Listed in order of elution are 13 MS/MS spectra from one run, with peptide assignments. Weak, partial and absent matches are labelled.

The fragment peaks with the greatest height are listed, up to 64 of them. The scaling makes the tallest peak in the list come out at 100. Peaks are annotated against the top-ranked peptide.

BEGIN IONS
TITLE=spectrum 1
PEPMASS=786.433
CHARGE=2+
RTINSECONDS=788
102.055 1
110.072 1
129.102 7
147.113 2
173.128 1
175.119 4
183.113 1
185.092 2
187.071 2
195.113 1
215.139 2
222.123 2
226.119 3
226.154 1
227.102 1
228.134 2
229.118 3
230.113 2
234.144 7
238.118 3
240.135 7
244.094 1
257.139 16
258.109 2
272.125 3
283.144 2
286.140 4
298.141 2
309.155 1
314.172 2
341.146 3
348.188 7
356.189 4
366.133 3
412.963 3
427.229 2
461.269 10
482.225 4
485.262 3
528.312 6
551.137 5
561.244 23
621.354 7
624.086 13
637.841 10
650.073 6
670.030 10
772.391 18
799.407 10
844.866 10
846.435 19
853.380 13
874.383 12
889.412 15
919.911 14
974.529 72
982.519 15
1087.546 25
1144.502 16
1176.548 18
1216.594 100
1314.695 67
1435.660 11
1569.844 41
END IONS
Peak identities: 147.113 [y1 +K], 234.144 [y2 +S], 348.188 [y3 +N], 461.269 [y4 +L], 846.435 [y7 +EQQ], 1314.695 [y11], 982.519 [b8], 129.102 [y1-H2O], 240.135 [b2-NH3], 102.055 [E immonium]
Candidate peptides:
#1 KQVQQLEQQLNSK at M+1: 99%
Calculated monoisotopic mass: 1569.8475 Da
Share of listed intensity explained: 21%
From protein: Uncharacterized protein (CHLRE_10g434200v5, A8IAV8)
Protein positions: 93-105
Protein's organism: Chlamydomonas reinhardtii
Residues whose order the peaks leave open: K1-Q2, V3-L6, E7-Q8

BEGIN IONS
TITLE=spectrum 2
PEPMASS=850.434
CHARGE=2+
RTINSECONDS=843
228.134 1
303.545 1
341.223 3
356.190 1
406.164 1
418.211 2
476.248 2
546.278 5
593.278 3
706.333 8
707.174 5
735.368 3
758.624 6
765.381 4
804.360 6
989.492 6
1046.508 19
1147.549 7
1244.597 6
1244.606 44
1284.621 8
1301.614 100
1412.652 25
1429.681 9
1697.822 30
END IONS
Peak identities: 546.278 [y5], 804.360 [y7 +EE], 989.492 [y9 +GK], 1046.508 [y10 +G], 1147.549 [y11 +T], 1244.606 [y12 +P], 1301.614 [y13 +G], 1429.681 [y14 +Q], 1284.621 [y13-NH3], 1412.652 [y14-NH3], 706.333 [y14-H2O²⁺], 228.134 [int. VQ], 356.190 [int. AVQG]
Candidate peptides:
#1 VAVQGPTGGKEEGWGAR at M+1: 99%
Calculated monoisotopic mass: 1697.8485 Da
Share of listed intensity explained: 78%
From protein: AIG1-type G domain-containing protein (CHLRE_17g734300v5, A0A2K3CR90)
Protein positions: 815-831
Protein's organism: Chlamydomonas reinhardtii
Residues whose order the peaks leave open: V1-V3, G9-K10, G13-R17

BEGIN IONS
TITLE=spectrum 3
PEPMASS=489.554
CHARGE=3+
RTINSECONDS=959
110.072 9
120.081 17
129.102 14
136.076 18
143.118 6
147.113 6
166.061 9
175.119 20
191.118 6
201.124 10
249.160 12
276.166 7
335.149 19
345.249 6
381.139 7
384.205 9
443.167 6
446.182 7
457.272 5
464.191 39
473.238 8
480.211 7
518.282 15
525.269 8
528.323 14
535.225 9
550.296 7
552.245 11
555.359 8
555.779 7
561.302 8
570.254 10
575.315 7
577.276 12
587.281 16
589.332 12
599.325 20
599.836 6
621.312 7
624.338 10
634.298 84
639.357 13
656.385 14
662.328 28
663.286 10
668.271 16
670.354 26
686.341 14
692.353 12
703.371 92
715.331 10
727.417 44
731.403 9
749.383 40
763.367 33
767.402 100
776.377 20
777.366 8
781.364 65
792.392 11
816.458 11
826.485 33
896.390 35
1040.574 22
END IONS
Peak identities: 175.119 [y1 +R], 335.149 [y2 +C(cam)], 464.191 [y3 +E], 577.276 [y4 +I], 634.298 [y5 +G], 781.364 [y6 +F], 896.390 [y7 +D], 166.061 [b1 +(fo)-H], 443.167 [b3 +YN], 446.182 [y3-H2O], 668.271 [b5-H2O], 110.072 [H immonium], 120.081 [F immonium], 136.076 [Y immonium]
Candidate peptides:
#1 (fo)-HYNKDFGIEC(cam)R: 90%
Calculated monoisotopic mass: 1465.6408 Da
Share of listed intensity explained: 30%
From protein: NAD-dependent epimerase/dehydratase domain-containing protein (CHLRE_01g019250v5, A8HPS2)
Protein positions: 191-201
Protein's organism: Chlamydomonas reinhardtii
Residues whose order the peaks leave open: Y2-N3

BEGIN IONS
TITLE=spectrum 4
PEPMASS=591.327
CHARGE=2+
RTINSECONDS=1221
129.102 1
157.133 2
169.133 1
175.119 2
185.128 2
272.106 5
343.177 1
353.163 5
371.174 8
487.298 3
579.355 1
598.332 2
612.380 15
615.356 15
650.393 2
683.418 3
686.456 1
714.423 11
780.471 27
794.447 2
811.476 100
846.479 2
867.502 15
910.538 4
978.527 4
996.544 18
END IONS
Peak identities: 175.119 [y1 +R], 487.298 [y4 +QAL], 615.356 [y5 +Q], 714.423 [y6 +V], 811.476 [y7 +P], 910.538 [y8 +V], 272.106 [b2 +C(pyrocam)K], 371.174 [b3 +V], 598.332 [y5-NH3], 794.447 [y7-NH3], 353.163 [b3-H2O], 343.177 [a3], 157.133 [int. AL-CO], 185.128 [int. AL]
Candidate peptides:
#1 C(pyrocam)KVPVQQALR: 75%
#2 another sequence or form: 25%

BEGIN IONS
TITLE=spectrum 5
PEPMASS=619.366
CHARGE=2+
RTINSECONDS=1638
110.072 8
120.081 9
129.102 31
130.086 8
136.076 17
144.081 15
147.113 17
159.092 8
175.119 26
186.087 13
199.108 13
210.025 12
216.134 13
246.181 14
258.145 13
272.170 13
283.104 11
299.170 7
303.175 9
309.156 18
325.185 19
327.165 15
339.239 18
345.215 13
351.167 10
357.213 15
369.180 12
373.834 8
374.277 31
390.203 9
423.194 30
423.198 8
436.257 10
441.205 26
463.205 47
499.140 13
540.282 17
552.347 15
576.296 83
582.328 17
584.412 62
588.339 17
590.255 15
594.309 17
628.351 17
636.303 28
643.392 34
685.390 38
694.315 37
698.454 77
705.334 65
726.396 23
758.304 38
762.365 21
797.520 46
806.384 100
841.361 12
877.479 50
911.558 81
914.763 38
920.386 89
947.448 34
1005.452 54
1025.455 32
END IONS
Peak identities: 147.113 [y1 +K], 246.181 [y2 +V], 374.277 [y3 +K], 584.412 [y5 +PI], 698.454 [y6 +N], 797.520 [y7 +V], 911.558 [y8 +N], 199.108 [b2 +(fo)-IG], 327.165 [b3 +Q], 441.205 [b4 +N], 540.282 [b5 +V], 129.102 [y1-H2O], 130.086 [y1-NH3], 309.156 [b3-H2O], 423.198 [b4-H2O], 636.303 [b6-H2O], 299.170 [a3], 325.185 [int. NPI], 339.239 [int. PIK]
Candidate peptides:
#1 (fo)-IGQNVNPIKVK: 80%
#2 another sequence or form: 20%

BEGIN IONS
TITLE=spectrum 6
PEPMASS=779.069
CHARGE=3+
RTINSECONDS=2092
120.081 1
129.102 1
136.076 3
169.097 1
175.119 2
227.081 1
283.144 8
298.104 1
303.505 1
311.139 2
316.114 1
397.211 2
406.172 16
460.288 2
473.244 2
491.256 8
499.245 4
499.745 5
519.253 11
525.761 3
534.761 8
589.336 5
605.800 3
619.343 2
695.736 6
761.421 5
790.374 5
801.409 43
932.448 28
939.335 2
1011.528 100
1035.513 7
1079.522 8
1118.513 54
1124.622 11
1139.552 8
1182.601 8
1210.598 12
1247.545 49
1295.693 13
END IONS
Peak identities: 175.119 [y1 +R], 1011.528 [y8], 1124.622 [y9 +L], 473.244 [b5], 499.245 [b13²⁺], 534.761 [b14²⁺ +A], 1139.552 [b15 +A], 1210.598 [b16 +A], 605.800 [b16²⁺], 525.761 [b14-H2O²⁺], 1182.601 [a16], 136.076 [Y immonium], 499.745 [b13²⁺ M+1]
Candidate peptides:
#1 ASTGRPGAGGGAGAAALPSNYIVYR at M+1: 90%
Calculated monoisotopic mass: 2333.1876 Da
Share of listed intensity explained: 37%
From protein: DNA-directed RNA polymerase subunit (CHLRE_12g529600v5, A0A2K3D4R2)
Protein positions: 687-711
Protein's organism: Chlamydomonas reinhardtii
Residues whose order the peaks leave open: A1-R5, P6-G13, P18-Y24

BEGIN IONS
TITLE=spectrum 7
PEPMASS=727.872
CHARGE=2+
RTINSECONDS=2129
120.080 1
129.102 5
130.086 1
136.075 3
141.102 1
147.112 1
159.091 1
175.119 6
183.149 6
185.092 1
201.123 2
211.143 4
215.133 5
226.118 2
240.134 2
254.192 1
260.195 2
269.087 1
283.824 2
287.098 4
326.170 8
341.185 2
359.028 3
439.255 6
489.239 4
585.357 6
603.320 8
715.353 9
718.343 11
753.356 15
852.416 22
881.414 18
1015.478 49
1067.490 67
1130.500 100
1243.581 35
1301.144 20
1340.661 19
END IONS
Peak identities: 175.119 [y1 +R], 753.356 [y6], 852.416 [y7 +V], 1015.478 [y8 +Y], 1130.500 [y9 +D], 1243.581 [y10 +I], 1340.661 [y11 +P], 211.143 [b2 +IP], 439.255 [b4 +ID], 183.149 [a2], 326.170 [int. PID], 136.075 [Y immonium]
Candidate peptides:
#1 IPIDYVNTAYER at M+1: 99%
Calculated monoisotopic mass: 1452.7249 Da
Share of listed intensity explained: 60%
Residues whose order the peaks leave open: N7-E11

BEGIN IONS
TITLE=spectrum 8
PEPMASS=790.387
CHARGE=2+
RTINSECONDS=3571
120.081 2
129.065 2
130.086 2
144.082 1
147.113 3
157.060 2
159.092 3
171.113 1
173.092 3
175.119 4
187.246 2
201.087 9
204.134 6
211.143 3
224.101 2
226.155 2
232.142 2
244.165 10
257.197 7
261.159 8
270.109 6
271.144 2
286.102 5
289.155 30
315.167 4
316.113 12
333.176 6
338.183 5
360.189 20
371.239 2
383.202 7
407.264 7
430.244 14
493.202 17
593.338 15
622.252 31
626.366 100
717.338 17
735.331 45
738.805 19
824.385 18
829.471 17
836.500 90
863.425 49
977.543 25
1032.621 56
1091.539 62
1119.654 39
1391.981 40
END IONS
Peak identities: 147.113 [y1 +K], 204.134 [y2 +G], 333.176 [y3 +E], 493.202 [y4 +C(cam)], 622.252 [y5 +E], 735.331 [y6 +I], 863.425 [y7 +K], 1091.539 [y9 +DI], 289.155 [b2 +(fo)-FI], 360.189 [b3 +A], 717.338 [b6 +EDI], 130.086 [y1-NH3], 315.167 [y3-H2O], 271.144 [b2-H2O], 261.159 [a2], 316.113 [int. AED], 120.081 [F immonium]
Candidate peptides:
#1 (fo)-FIAEDIKIEC(cam)EGK: 85%
#2 another sequence or form: 15%
Calculated monoisotopic mass: 1578.7600 Da
Share of listed intensity explained: 38%
From protein: Photosystem I reaction center subunit N, chloroplastic (psaN, Q9AXJ2)
Protein positions: 113-125
Protein's organism: Chlamydomonas reinhardtii
Residues whose order the peaks leave open: F1-I2, D5-I6

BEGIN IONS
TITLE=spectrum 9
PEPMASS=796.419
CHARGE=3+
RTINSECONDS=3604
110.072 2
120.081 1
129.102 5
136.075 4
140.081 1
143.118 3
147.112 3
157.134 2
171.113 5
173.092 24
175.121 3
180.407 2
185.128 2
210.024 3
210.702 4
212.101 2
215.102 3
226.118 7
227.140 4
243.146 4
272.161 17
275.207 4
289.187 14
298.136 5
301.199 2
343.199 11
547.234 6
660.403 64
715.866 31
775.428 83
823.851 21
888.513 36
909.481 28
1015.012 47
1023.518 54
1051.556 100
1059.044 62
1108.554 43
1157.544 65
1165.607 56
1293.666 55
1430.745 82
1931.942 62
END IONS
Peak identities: 147.112 [y1 +K], 275.207 [y2 +K], 660.403 [y6], 775.428 [y7 +N(deam)], 888.513 [y8 +L], 1165.607 [y10 +NY], 1293.666 [y11 +Q], 1430.745 [y12 +H], 715.866 [y12²⁺], 1931.942 [y16], 173.092 [b2 +TA], 272.161 [b3 +V], 343.199 [b4 +A], 129.102 [y1-H2O], 143.118 [int. AV-CO], 157.134 [int. AL-CO], 171.113 [int. AV], 185.128 [int. AL], 243.146 [int. NK], 110.072 [H immonium], 136.075 [Y immonium]
Candidate peptides:
#1 TAVALDC(cam)ILHQNYLN(deam)GLTNKK: 98%
Calculated monoisotopic mass: 2386.2315 Da
Share of listed intensity explained: 54%
From protein: ATP synthase subunit alpha (atpA, Q96550)
Protein positions: 239-259
Protein's organism: Chlamydomonas reinhardtii
Residues whose order the peaks leave open: T1-A2, D6-L9, N12-Y13, G16-N19

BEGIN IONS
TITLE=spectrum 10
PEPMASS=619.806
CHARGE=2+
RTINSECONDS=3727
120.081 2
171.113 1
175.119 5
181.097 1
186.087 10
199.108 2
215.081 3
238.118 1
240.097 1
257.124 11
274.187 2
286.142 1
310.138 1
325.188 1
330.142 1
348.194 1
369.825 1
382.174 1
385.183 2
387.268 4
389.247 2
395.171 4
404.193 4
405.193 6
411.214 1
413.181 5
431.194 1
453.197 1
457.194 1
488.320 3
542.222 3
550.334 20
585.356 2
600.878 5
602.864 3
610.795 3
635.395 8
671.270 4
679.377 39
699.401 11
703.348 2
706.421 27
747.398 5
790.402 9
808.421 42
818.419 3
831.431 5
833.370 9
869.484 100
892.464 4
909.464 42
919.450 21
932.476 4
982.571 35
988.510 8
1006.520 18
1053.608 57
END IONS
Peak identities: 175.119 [y1 +R], 274.187 [y2 +V], 387.268 [y3 +I], 550.334 [y4 +Y], 679.377 [y5 +E], 808.421 [y6 +E], 909.464 [y7 +T], 1006.520 [y8 +P], 330.142 [b3 +(fo)-FGP], 431.194 [b4 +T], 790.402 [y6-H2O], 988.510 [y8-H2O], 215.081 [b2-H2O], 413.181 [b4-H2O], 542.222 [b5-H2O], 671.270 [b6-H2O], 610.795 [prec-H2O²⁺], 457.194 [int. PTEE], 120.081 [F immonium]
Candidate peptides:
#1 (fo)-FGPTEEYIVR: 85%
#2 another sequence or form: 15%
Calculated monoisotopic mass: 1237.5979 Da
Share of listed intensity explained: 37%
From protein: Acetohydroxy-acid reductoisomerase (CHLRE_10g434750v5, A8IAT4)
Protein positions: 56-65
Protein's organism: Chlamydomonas reinhardtii
Residues whose order the peaks leave open: F1-G2

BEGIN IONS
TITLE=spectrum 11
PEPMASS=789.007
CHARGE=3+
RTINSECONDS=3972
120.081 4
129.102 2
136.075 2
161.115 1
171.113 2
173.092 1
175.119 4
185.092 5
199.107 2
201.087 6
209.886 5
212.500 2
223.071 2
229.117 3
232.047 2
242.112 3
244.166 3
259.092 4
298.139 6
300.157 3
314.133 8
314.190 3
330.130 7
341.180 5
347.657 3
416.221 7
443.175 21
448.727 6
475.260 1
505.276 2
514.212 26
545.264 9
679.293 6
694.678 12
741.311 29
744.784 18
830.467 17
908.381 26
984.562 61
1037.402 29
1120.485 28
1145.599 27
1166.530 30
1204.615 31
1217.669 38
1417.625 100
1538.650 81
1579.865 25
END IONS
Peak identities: 175.119 [y1 +R], 416.221 [y4 +SGP], 545.264 [y5 +E], 908.381 [y8 +ESM(ox)], 1037.402 [y9 +E], 741.311 [y13²⁺], 185.092 [b2 +(ac)-AA], 314.133 [b3 +E], 443.175 [b4 +E], 514.212 [b5 +A], 1120.485 [y10-CH4SO], 1417.625 [y13-CH4SO], 242.112 [int. SGP], 298.139 [int. APE], 330.130 [int. AEE], 120.081 [F immonium]
Candidate peptides:
#1 (ac)-AAEEAVEAAPEAFEESM(ox)ESGPR: 40%
#2 another sequence or form: 60%

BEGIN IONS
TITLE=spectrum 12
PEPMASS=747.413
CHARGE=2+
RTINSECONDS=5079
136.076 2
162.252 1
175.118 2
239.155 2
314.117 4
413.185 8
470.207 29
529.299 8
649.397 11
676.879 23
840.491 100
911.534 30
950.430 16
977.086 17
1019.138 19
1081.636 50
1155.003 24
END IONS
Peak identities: 175.118 [y1 +R], 840.491 [y8], 911.534 [y9 +A], 1081.636 [y11 +GL], 314.117 [b3 +C(pyrocam)VA], 413.185 [b4 +V], 470.207 [b5 +G]
Candidate peptides:
#1 C(pyrocam)VAVGLAPLTPGLSR: 70%
#2 another sequence or form: 30%

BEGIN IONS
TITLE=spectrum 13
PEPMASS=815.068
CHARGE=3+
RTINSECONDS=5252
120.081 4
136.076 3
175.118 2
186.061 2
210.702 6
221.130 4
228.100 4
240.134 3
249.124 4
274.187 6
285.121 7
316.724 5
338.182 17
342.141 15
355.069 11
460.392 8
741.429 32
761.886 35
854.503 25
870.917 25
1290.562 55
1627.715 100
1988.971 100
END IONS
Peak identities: 175.118 [y1 +R], 761.886 [y13²⁺], 870.917 [y15²⁺ +FA], 1988.971 [y17 +TF], 228.100 [b3 +(fo)-GAA], 285.121 [b4 +G], 342.141 [b5 +G], 221.130 [int. TF-CO], 249.124 [int. TF], 120.081 [F immonium], 136.076 [Y immonium]
Candidate peptides:
#1 (fo)-GAAGGLTFFAPSEERLESGLYSR: 40%
#2 another sequence or form: 60%

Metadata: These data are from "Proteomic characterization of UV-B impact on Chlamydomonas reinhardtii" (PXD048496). Taxonomy: Chlamydomonas reinhardtii. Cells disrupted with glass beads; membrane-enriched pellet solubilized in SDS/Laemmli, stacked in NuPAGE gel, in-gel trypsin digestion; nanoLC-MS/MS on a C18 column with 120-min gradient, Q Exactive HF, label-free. Recorded for this sample: material: cells, membrane-enriched pellet; treatment: UV-B; time: 16 h; medium: High Salt Medium. Proteolytic enzyme: trypsin. The experiment used Q Exactive HF as its mass spectrometer.